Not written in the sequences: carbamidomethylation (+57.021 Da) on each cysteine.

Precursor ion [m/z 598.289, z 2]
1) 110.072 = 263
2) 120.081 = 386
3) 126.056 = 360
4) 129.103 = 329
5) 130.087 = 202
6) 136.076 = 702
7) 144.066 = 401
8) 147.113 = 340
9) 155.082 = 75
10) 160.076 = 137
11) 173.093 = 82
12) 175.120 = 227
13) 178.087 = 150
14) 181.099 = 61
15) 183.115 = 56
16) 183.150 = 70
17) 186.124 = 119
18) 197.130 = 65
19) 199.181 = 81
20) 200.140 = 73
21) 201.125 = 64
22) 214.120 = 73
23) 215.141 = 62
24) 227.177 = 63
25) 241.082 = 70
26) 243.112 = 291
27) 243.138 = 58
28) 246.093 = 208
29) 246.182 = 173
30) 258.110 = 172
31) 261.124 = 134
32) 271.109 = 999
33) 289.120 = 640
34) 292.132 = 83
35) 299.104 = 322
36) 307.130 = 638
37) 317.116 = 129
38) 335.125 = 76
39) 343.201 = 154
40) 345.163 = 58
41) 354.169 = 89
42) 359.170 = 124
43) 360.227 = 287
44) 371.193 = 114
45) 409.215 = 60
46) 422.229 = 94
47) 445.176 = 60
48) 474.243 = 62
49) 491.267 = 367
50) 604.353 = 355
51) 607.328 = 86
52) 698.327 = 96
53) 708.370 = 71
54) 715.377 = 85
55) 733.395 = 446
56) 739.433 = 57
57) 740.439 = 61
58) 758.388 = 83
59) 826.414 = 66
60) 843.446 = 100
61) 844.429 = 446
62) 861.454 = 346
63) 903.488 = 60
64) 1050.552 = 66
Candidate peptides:
1. (ac)-EYQELMNVK, moderate, 70%
2. something unlisted, very weak, 30%
Precursor neutral mass: 1194.563 Da
Peak annotations: y1 (147.11), y2 (246.18), y3 (360.23), y4 (491.27), y5 (604.35), y6 (733.40), y7 (861.45), b2 (335.13), y1-H2O (129.10), y1-NH3 (130.09), y3-NH3 (343.20), y4-NH3 (474.24), y6-H2O (715.38), y7-H2O (843.45), y7-NH3 (844.43), y7-H2O 2+ (422.23), b2-H2O (317.12), b3-H2O (445.18), a1 (144.07), a2 (307.13), int NV-CO (186.12), int NV (214.12), int MN (246.09), int QE (258.11), int YQ (292.13), int MNV (345.16), int QEL (371.19), imm(Y) (136.08)

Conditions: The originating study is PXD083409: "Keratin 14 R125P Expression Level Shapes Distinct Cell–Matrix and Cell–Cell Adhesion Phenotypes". The sample material stems from Homo sapiens. Sample conditions: material: integrin adhesion complexes from keratinocytes; time: 72 h culture; extract: DTBP-crosslinked integrin adhesion complex isolation, in-gel trypsin digestion. Digestion enzyme: trypsin. Measurements were performed with Q Exactive HF as the instrument.